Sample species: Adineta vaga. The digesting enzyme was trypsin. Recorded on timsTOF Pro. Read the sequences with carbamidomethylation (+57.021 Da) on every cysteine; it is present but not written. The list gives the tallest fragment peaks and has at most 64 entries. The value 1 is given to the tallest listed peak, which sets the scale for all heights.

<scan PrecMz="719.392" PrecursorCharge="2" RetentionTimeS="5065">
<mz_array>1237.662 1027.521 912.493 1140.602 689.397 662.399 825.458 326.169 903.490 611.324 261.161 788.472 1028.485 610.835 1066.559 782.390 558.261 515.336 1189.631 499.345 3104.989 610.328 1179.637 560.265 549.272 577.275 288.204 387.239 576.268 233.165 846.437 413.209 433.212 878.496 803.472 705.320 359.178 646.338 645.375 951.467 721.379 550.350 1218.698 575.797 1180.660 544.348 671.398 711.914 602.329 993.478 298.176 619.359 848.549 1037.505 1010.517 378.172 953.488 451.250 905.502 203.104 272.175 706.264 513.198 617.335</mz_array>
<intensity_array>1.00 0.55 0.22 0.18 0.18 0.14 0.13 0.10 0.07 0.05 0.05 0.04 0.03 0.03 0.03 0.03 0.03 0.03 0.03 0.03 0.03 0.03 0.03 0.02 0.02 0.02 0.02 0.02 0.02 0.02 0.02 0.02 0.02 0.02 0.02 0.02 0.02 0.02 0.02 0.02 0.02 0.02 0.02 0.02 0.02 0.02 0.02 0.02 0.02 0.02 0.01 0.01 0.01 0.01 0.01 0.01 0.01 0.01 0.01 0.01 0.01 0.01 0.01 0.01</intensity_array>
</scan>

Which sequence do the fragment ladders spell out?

A precursor at m/z 719.392 with charge 2+ means a neutral mass of 1436.769 Da.

y ions read from the C-terminal end; the starting point is water plus a proton (19.018):
y2 288.204: +269.186 = a gap that may be L/I + R (this step gives no order)
y4 515.336: +227.132 = a gap that may be A + R, or L/I + N, or Q + V (this step gives no order)
y5 662.399: +147.063 = F
y6 825.458: +163.059 = Y
y7 912.493: +87.035 = S
y8 1027.521: +115.028 = D
y9 1140.602: +113.081 = L/I
y10 1237.662: +97.060 = P
The gap from the last y ion to the whole peptide (MH+) is 200.11, which corresponds to a gap that may be L/I + S, or T + V (this step gives no order)

The b ladder begins at 1.007 (a proton) and is read from the N-terminus:
b? 298.176: +297.169 = a gap of unknown composition
b? 1037.505: +739.329 = a gap of unknown composition
Going from the last b ion to the whole peptide (MH+ minus water): 382.26 = a gap of unknown composition

The complement of y 515.336 lies 114.06 from b 1037.505: N
The complement of y 288.204 lies 113.07 from b 1037.505: L/I

The steps fix <200.11>PLDSYFNL<269.186>, where a mass stands for residues that they leave open. Each L may be isoleucine.

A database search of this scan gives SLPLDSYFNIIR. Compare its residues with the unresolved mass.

SL weighs 200.116, for the gap of 200.11.
IR weighs 269.185, for the gap of 269.186.
Whole peptide: calculated 1436.766 Da, measured 1436.769.

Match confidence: very high
What each peak is:
y2 288.204
b3 298.176
internal PLD 326.169
internal DSYF 513.198
y4 515.336
internal PLDSY 576.268
y10-H2O^2+ 610.328
y10-H2O^2+ M+1 610.835
y5-NH3 645.375
y5 662.399
y6 825.458
y7 912.493
y8 1027.521
b9 1037.505
y9 1140.602
y10 1237.662